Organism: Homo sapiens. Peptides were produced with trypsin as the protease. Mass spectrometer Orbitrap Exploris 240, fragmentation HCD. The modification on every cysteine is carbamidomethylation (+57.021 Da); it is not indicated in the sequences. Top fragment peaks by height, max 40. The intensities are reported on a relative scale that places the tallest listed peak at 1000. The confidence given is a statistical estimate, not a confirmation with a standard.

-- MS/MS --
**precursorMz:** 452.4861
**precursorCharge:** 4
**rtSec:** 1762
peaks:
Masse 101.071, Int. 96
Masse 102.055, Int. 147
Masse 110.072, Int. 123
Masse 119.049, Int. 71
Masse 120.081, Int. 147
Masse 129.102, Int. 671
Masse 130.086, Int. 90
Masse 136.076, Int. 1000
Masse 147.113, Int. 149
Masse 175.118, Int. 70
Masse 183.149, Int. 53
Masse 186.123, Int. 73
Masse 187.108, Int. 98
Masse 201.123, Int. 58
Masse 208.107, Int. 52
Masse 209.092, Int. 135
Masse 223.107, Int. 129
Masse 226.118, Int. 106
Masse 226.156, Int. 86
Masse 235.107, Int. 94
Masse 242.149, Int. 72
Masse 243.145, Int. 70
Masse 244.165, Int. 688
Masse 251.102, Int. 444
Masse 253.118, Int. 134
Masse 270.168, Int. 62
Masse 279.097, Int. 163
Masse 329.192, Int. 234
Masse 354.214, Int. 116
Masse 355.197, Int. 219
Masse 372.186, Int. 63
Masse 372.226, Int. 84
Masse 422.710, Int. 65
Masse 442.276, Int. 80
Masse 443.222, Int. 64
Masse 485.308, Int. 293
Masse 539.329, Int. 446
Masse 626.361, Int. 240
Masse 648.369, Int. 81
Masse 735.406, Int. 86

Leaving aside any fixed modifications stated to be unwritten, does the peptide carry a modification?
No, none.

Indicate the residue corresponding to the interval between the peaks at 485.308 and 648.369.
Between the peaks lies a gap of 163.061, matching tyrosine (Y), for which the residue mass is 163.063.

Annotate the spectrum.
147.11 = y_1 | 244.17 = y_2 | 372.23 = y_3 | 485.31 = y_4 | 648.37 = y_5 | 735.41 = y_6 | 243.15 = b_2 | 372.19 = b_3 | 443.22 = b_4 | 422.71 = b_8++ | 129.10 = y_1-H2O | 130.09 = y_1-NH3 | 226.16 = y_2-H2O | 354.21 = y_3-H2O | 355.20 = y_3-NH3 | 226.12 = b_2-NH3 | 186.12 = internal GK | 223.11 = internal SY-CO | 242.15 = internal LQ | 251.10 = internal SY | 101.07 = imm Q | 102.06 = imm E | 136.08 = imm Y

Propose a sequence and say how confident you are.
NKEATGKDVESYLQPK
Confidence: confident

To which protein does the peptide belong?
PIN2/TERF1-interacting telomerase inhibitor 1 (PINX1, Q96BK5), residues 216 to 231.

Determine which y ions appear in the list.
y1, y2, y3, y4, y5 and y6.